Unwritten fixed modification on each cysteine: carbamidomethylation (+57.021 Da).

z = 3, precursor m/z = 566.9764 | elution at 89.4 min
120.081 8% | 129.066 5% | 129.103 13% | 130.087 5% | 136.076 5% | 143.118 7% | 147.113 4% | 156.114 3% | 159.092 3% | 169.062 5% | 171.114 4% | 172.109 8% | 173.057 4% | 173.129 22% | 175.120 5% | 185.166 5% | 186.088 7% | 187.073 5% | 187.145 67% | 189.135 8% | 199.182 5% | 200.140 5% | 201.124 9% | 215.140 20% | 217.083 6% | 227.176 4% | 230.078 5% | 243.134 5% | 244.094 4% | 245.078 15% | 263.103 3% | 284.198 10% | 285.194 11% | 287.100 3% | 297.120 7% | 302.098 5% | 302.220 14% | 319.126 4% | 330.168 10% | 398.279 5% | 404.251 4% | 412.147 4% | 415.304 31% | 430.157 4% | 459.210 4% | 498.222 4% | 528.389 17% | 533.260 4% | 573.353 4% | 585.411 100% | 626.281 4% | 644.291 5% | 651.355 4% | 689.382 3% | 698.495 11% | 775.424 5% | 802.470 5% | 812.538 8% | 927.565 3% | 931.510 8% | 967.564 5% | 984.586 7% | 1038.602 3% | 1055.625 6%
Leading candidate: TLDEGQAGDNLGLLLR(+14.02) (90%)
Chemical formula: C72H123N21O26
Monoisotopic mass: 1697.8948 Da
Bond coverage: 13 of 15
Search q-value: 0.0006
Precursor neutral mass: 1697.907 Da
Order not shown by the fragments: T1-L2, G5-Q6
Peak annotations: 189.135 y1 +R(+14.02); 302.220 y2 +L; 415.304 y3 +L; 528.389 y4 +L; 585.411 y5 +G; 698.495 y6 +L; 812.538 y7 +N; 927.565 y8 +D; 984.586 y9 +G; 1055.625 y10 +A; 215.140 b2 +TL; 330.168 b3 +D; 459.210 b4 +E; 644.291 b6 +GQ; 172.109 y1-NH3; 285.194 y2-NH3; 398.279 y3-NH3; 967.564 y9-NH3; 1038.602 y10-NH3; 498.222 b5-H2O; 626.281 b6-H2O; 187.145 a2; 129.066 int. AG; 143.118 int. LG-CO; 169.062 int. EG-H2O; 171.114 int. LG; 173.057 int. GD; 186.088 int. GQ; 187.073 int. EG; 199.182 int. LL-CO; 217.083 int. DE-CO; 227.176 int. LL; 230.078 int. DN; 244.094 int. AGD; 245.078 int. DE; 284.198 int. LGL; 287.100 int. GDN; 302.098 int. DEG; 430.157 int. DEGQ

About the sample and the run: Organisms in this study: Candidatus Kuenenia stuttgartensis and Candidatus Brocadia sapporoensis. The sample: material: enrichment culture biomass. Proteins were subjected to digestion with trypsin. Spectra from Q Exactive, fragmentation method HCD.